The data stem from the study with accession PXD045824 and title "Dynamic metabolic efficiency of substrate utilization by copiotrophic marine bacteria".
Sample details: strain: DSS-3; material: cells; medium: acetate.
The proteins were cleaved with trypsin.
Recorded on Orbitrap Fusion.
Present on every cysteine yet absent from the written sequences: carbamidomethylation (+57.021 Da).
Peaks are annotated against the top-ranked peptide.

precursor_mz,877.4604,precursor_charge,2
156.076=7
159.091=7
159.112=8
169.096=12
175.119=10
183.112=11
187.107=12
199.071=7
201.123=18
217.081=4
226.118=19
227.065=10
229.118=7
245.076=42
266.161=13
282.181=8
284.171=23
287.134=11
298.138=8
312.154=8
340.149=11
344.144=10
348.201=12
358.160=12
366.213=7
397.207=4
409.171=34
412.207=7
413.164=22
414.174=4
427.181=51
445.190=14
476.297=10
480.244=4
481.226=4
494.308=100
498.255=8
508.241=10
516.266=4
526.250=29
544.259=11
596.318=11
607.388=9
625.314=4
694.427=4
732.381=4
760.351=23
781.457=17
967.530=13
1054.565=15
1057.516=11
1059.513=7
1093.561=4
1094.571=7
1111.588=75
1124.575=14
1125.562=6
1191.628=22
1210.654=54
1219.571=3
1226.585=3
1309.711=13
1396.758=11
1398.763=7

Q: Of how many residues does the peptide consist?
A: The peptide has 16 residues.

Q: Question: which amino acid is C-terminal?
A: It is lysine (K).

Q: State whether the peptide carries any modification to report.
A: No reportable modification.

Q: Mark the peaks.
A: [(284.171, "y2+ +HK"), (494.308, "y4+ +PL"), (607.388, "y5+ +L"), (694.427, "y6+ +S"), (781.457, "y7+ +S"), (967.530, "y8+ +W"), (1054.565, "y9+ +S"), (1111.588, "y10+ +G"), (1210.654, "y11+ +V"), (1309.711, "y12+ +V"), (1396.758, "y13+ +S"), (245.076, "b2+ +ED"), (358.160, "b3+ +L"), (445.190, "b4+ +S"), (544.259, "b5+ +V"), (266.161, "y2-H2O+"), (476.297, "y4-H2O+"), (1094.571, "y10-NH3+"), (227.065, "b2-H2O+"), (340.149, "b3-H2O+"), (427.181, "b4-H2O+"), (526.250, "b5-H2O+"), (625.314, "b6-H2O+"), (217.081, "a2+"), (516.266, "a5+"), (159.112, "internal SV-CO"), (169.096, "internal SV-H2O"), (183.112, "internal LS-H2O"), (187.107, "internal SV"), (201.123, "internal LS"), (229.118, "internal DL"), (348.201, "internal PLH"), (159.091, "immonium W")]

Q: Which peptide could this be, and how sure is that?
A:
1. EDLSVVGSWSSLPLHK	very strong, 99%

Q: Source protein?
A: TRAP transporter, periplasmic protein (SPO1112, Q5LUE2, Ruegeria pomeroyi), residues 21 to 36.